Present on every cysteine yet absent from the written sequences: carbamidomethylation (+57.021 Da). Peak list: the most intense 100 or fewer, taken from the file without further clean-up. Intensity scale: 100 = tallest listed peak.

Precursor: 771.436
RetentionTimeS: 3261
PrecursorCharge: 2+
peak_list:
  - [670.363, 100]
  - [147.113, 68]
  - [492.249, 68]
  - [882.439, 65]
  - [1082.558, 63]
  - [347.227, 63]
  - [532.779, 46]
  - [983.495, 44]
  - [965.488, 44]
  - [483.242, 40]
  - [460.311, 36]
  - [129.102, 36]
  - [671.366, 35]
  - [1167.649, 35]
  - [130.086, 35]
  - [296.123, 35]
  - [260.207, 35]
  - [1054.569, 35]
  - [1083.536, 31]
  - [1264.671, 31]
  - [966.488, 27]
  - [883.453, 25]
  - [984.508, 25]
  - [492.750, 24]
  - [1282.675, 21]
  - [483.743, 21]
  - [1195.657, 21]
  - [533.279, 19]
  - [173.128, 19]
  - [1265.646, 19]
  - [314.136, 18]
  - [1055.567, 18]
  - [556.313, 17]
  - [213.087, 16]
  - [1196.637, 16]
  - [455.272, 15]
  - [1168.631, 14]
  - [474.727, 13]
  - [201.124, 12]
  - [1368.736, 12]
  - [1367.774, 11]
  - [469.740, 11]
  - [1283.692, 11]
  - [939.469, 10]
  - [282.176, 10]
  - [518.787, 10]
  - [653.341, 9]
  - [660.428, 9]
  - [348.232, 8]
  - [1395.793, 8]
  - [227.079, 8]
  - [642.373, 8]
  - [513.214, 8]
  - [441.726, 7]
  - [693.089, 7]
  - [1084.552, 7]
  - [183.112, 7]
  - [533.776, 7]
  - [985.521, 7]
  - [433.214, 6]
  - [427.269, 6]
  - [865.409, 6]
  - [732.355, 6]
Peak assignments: 147.113 = y1; 347.227 = y3; 460.311 = y4; 660.428 = y6; 455.272 = b4; 556.313 = b5; 670.363 = b6; 882.439 = b8; 441.726 = b8 2+; 983.495 = b9; 492.249 = b9 2+; 1082.558 = b10; 1195.657 = b11; 1282.675 = b12; 129.102 = y1-H2O; 130.086 = y1-NH3; 1368.736 = y13-NH3; 653.341 = b6-NH3; 865.409 = b8-NH3; 433.214 = b8-NH3 2+; 965.488 = b9-H2O; 483.242 = b9-H2O 2+; 532.779 = b10-H2O 2+; 1264.671 = b12-H2O; 1265.646 = b12-NH3; 1054.569 = a10; 1167.649 = a11; 173.128 = internal VT-CO; 183.112 = internal VT-H2O; 201.124 = internal VT; 213.087 = internal PD; 296.123 = internal PDT-H2O; 314.136 = internal PDT; 348.232 = y3 13C; 483.743 = b9-H2O 2+ 13C; 492.750 = b9 2+ 13C; 533.279 = b10-H2O 2+ 13C; 671.366 = b6 13C; 966.488 = b9-H2O 13C; 1055.567 = a10 13C
Match: RQAVTNPDTVISIK
Certainty: near certain, 99%
Also possible: none close
Modified residues: none
Elemental formula: C66H116N20O22
Share of listed intensity explained: 80%
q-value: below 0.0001
Protein: Chaperone protein DnaK (dnaK, Q04LY0)
Protein's organism: Streptococcus pneumoniae
Precursor neutral mass: 1540.857 Da
Residues whose order the peaks leave open: R1-V4, P7-D8

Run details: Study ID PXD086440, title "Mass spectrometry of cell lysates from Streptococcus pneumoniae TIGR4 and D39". Species listed for the study: Streptococcus pneumoniae TIGR4 and Streptococcus pneumoniae D39. The sample: strain: TIGR4; genotype: wild type; material: cell lysate; extract: size-exclusion fractions 4-5, >10 kDa, SDS-PAGE band. Proteins were proteolysed with trypsin. Spectrometer: Q Exactive HF.